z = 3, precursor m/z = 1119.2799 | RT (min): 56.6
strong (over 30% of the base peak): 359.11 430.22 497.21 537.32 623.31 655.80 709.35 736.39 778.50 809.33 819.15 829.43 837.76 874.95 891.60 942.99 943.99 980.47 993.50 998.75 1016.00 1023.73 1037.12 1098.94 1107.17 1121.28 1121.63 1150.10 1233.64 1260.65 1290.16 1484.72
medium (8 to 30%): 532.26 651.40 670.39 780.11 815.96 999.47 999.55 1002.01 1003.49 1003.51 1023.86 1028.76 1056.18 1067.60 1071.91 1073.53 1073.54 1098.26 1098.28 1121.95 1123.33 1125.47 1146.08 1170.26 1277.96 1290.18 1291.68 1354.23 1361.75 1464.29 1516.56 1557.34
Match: PLVQVLKISSFSAEQAGEILEIAM[Oxidation]DIKANPK
Probability correct: 90%
Chemical formula: C150H251N37O47S
Cleavages seen: 12 of 30
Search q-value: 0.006
Order taken from the database: P1-V5, L6-K7, F11-A13, E14-A16, G17-E18, E21-I22, A23-D25, I26-K27, A28-K31
Assignments: {"537.32": "b5+", "623.31": "y11++", "670.39": "y6+", "736.39": "y13++", "778.50": "b7+", "829.43": "y15++", "891.60": "b8+", "942.99": "b18++", "993.50": "y18++", "999.47": "b19++", "1003.51": "y9+", "1056.18": "b20++", "1146.08": "y21++", "1464.29": "b27++"}

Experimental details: The sample under study is from Euglena gracilis. Sample conditions: strain: NIES-48; material: cells; treatment: aerobic; medium: nitrogen-free modified Cramer-Myers medium pH 3.5; extract: K-epsilon-GG ubiquitin remnant peptide enrichment; method: timsTOF HT, 60 min gradient, DDA. The proteins underwent trypsin digestion. Fragment tolerance: 0.5 m/z.